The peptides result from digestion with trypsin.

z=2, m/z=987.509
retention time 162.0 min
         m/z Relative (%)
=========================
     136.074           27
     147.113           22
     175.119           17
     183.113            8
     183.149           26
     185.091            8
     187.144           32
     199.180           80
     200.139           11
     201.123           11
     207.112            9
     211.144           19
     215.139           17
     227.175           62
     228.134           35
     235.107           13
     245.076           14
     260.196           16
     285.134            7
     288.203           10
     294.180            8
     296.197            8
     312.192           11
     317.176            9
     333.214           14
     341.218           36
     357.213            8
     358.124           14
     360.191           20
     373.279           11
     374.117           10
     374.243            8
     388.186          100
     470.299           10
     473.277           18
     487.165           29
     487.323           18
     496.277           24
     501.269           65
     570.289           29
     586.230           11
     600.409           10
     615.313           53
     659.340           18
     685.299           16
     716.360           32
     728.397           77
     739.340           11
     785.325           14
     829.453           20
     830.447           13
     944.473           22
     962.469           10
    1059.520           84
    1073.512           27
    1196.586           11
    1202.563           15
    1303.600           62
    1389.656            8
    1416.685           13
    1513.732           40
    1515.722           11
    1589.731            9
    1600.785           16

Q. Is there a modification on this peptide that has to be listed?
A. No.

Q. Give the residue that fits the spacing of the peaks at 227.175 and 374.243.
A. Measured gap 147.068 versus residue mass 147.068: a match to phenylalanine (F).

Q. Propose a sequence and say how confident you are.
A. {"IIFSPLTEEDLGYYSVK": 0.99}

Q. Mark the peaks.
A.
immonium Y 136.074
y1 147.113
a2 199.180
b2 227.175
PLT-H2O internal 294.180
PLT internal 312.192
y3 333.214
EED internal 374.117
b3 374.243
y4 496.277
y5 659.340
PLTEED internal 685.299
y6 716.360
y7 829.453
y8 944.473
y9 1073.512
y10 1202.563
y11 1303.600
y12 1416.685
y13 1513.732
y14 1600.785

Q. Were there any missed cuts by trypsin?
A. No.

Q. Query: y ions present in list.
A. y1, y3, y4, y5, y6, y7, y8, y9, y10, y11, y12, y13 and y14.

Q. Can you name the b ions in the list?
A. b2 and b3.